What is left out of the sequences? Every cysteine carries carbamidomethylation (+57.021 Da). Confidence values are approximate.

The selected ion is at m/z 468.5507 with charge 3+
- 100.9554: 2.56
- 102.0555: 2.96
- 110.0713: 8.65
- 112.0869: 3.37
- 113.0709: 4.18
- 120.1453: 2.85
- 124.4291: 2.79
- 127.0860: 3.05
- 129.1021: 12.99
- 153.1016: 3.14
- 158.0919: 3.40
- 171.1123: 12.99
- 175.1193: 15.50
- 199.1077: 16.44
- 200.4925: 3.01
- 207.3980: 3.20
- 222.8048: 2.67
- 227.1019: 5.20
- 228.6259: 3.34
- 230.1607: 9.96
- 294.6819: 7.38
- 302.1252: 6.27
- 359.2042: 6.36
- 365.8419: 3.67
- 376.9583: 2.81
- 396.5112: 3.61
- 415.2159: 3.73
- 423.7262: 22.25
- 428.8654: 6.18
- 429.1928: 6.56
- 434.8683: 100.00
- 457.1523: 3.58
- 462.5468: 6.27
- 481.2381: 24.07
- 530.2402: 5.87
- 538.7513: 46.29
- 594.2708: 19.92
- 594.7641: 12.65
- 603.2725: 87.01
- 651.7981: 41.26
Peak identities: 175.1193 (y_1) | 230.1607 (y_3^2+) | 294.6819 (y_4^2+) | 359.2042 (y_5^2+) | 423.7262 (y_6^2+) | 481.2381 (y_7^2+) | 538.7513 (y_8^2+) | 603.2725 (y_9^2+) | 651.7981 (y_10^2+) | 434.8683 (y_10^3+) | 199.1077 (b_2) | 158.0919 (y_1-NH3) | 415.2159 (y_6-NH3^2+) | 530.2402 (y_8-NH3^2+) | 594.2708 (y_9-H2O^2+) | 594.7641 (y_9-NH3^2+) | 171.1123 (a_2) | 462.5468 (precursor-H2O^3+) | 227.1019 (internal-PE) | 457.1523 (internal-PEDD) | 102.0555 (immonium E) | 112.0869 (immonium R-NH3)
Best match: TPEDDEEEKRR 0.99
Formula: C55H90N18O25
Theoretical neutral mass: 1402.6325 Da
Mass error: -1.6 ppm
Explained intensity: 85%
Bonds covered: 9 of 10
From protein: Mitochondrial inner membrane m-AAA protease component paraplegin (Spg7, Q3ULF4)
Precursor neutral mass: 1402.630 Da
Order taken from the database: K9-R10

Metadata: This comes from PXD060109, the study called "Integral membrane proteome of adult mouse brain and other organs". Material from Mus musculus was analysed. Conditions of this sample: genotype: wild type; material: heart; extract: integral membrane fraction (carbonate-extracted); time: adult. Digestion was done with trypsin.